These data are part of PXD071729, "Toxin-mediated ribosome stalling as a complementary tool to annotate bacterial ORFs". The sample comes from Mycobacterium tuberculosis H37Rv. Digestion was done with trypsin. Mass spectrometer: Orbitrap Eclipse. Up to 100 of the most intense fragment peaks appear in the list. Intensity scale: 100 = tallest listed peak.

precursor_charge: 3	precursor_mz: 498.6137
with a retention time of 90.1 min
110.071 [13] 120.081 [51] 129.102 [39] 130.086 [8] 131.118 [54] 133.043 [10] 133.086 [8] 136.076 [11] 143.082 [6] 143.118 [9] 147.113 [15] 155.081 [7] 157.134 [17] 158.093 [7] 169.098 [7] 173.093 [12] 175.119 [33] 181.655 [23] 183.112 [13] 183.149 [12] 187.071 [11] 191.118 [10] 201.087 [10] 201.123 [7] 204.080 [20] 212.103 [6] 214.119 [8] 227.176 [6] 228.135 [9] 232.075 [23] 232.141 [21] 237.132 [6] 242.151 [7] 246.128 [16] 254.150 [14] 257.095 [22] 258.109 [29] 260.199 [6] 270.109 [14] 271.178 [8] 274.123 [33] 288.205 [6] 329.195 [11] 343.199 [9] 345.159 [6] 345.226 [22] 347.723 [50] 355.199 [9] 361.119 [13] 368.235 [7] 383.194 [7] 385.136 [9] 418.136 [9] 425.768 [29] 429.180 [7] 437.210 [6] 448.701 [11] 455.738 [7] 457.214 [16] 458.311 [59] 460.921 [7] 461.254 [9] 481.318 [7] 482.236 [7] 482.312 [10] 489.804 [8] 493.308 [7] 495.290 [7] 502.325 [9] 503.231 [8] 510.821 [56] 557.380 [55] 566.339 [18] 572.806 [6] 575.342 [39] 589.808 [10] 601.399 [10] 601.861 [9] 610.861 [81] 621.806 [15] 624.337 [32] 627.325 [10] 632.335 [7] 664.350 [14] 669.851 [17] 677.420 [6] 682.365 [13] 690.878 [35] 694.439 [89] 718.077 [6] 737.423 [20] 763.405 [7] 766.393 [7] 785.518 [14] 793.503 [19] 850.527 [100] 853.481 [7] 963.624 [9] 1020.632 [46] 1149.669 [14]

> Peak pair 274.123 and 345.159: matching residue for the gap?
The separation is 71.036, consistent with alanine (A) at residue mass 71.037.

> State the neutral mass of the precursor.
With 1.00728 as the proton mass, (m/z − 1.00728) × 3 = 1492.819 Da.

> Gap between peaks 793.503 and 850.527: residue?
Between the peaks lies a gap of 57.024, matching glycine (G), for which the residue mass is 57.021.

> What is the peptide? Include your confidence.
LC[+57.0215]AEGLGVHVLLGR
Confidence: 99%
Other candidates: none in contention

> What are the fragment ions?
H immonium 110.071; C(cam) immonium 133.043; y1-NH3 158.093; int AE-CO 173.093; y1 175.119; int EG 187.071; int AE 201.087; int C[+57.0215]A-CO 204.080; int LL 227.176; int GLG 228.135; int C[+57.0215]A 232.075; y2 232.141; a2 246.128; int AEG 258.109; b2 274.123; b3 345.159; y3 345.226; y6 2+ 347.723; int C[+57.0215]AE 361.119; y8 2+ 425.768; y4 458.311; y13 3+ 460.921; y13 3+ isotope 461.254; y9 2+ 482.312; y10 2+ 510.821; y5 557.380; y11-H2O 2+ 566.339; y11 2+ 575.342; y12-H2O 2+ 601.861; y12 2+ 610.861; y13-NH3 2+ 682.365; y13 2+ 690.878; y6 694.439; y7 793.503; y8 850.527; y10 1020.632; y11 1149.669